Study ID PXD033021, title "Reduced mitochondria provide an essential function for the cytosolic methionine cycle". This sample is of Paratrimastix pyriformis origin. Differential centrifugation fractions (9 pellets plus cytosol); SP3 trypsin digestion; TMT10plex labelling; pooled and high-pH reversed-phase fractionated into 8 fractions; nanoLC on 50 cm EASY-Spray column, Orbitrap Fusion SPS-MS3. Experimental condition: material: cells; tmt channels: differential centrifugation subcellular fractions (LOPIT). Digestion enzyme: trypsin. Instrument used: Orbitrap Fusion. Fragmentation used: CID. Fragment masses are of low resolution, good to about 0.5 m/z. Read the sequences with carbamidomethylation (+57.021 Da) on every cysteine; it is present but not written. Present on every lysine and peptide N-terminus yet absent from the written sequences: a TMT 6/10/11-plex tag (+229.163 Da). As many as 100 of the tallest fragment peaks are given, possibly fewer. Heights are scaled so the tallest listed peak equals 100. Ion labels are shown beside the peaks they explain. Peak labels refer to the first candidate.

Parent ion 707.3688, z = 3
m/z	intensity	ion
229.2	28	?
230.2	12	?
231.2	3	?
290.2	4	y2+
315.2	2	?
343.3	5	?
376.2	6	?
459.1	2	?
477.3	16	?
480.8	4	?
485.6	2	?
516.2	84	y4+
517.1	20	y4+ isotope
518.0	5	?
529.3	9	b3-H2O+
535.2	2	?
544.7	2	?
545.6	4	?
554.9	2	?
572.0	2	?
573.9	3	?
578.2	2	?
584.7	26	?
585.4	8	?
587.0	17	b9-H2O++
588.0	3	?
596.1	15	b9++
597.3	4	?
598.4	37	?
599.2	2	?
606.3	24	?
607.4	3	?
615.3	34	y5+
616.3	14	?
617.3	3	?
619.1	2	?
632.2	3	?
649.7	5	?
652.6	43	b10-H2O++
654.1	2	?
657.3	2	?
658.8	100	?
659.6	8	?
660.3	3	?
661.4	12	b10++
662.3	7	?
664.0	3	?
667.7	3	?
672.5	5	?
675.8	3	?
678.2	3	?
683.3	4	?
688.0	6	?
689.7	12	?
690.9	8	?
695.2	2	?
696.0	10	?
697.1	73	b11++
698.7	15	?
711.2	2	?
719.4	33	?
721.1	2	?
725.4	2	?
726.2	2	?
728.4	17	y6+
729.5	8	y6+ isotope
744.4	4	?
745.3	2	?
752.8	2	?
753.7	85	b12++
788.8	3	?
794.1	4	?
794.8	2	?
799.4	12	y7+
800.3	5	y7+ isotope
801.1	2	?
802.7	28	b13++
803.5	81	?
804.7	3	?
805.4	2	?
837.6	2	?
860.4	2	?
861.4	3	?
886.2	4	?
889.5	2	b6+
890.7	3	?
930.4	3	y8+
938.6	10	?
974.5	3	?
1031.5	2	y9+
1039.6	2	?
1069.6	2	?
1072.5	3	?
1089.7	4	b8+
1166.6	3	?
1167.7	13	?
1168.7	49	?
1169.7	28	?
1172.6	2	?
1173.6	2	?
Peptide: VFADLNAETMALVPEDR
Confidence in the match: 99%
Next best: none close
PTMs: only the fixed ones
Mass error: +1.1 ppm
Explained intensity: 40%
Bonds covered: 8 of 16
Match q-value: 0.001
Protein match: GPI mannosyltransferase I (PAPYR_3436, A0ABQ8UMK2)
Taxon: Paratrimastix pyriformis
Neutral mass: 2119.085 Da